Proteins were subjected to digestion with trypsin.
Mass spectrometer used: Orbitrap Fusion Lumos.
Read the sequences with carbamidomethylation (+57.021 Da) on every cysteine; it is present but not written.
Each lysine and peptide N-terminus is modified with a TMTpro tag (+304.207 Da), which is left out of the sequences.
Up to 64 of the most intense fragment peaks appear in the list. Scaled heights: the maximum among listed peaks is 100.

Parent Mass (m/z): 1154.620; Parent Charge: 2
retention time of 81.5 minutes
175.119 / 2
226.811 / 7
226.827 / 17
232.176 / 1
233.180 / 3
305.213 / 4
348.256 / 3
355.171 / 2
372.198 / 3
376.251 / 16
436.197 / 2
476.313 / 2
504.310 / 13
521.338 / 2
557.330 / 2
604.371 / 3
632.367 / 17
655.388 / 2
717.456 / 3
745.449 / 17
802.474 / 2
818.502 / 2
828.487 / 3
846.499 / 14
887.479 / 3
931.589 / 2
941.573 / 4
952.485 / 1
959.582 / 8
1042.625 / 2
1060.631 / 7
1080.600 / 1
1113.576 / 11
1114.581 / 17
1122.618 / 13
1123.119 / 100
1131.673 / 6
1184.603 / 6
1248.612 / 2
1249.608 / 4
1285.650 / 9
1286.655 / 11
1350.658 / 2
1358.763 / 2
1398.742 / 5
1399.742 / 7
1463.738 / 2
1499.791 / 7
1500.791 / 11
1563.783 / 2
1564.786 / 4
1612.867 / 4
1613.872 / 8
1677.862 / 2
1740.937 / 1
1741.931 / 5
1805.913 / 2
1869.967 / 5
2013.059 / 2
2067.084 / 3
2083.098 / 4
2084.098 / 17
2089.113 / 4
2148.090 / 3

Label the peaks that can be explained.
y(1) +R: 175.119
y(4) +GGM(+15.99): 436.197
y(12): 1248.612
y(15) +TLT: 1563.783
b(1) +A: 376.251
b(2) +Q: 504.310
b(3) +Q: 632.367
b(4) +L: 745.449
b(5) +T: 846.499
b(6) +L: 959.582
b(7) +T: 1060.631
b(8) +A: 1131.673
y(4)-CH4SO: 372.198
y(7)-CH4SO: 655.388
y(9)-CH4SO: 887.479
y(11)-CH4SO: 1113.576
y(12)-CH4SO: 1184.603
y(13)-CH4SO: 1285.650
y(14)-CH4SO: 1398.742
y(15)-CH4SO: 1499.791
y(16)-CH4SO: 1612.867
y(17)-CH4SO: 1740.937
b(5)-H2O: 828.487
b(6)-H2O: 941.573
b(7)-H2O: 1042.625
a(1): 348.256
a(2): 476.313
a(3): 604.371
a(4): 717.456
a(5): 818.502
a(6): 931.589
precursor-CH4SO²⁺: 1122.618
cleaved tag: 305.213
y(13)-CH4SO+i: 1286.655
y(14)-CH4SO+i: 1399.742
y(15)-CH4SO+i: 1500.791

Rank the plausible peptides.
1) AQQLTLTAPEMTALVGGM(+15.99)R (fairly high)

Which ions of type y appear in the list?
y1, y4, y12 and y15.

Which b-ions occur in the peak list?
b1, b2, b3, b4, b5, b6, b7 and b8.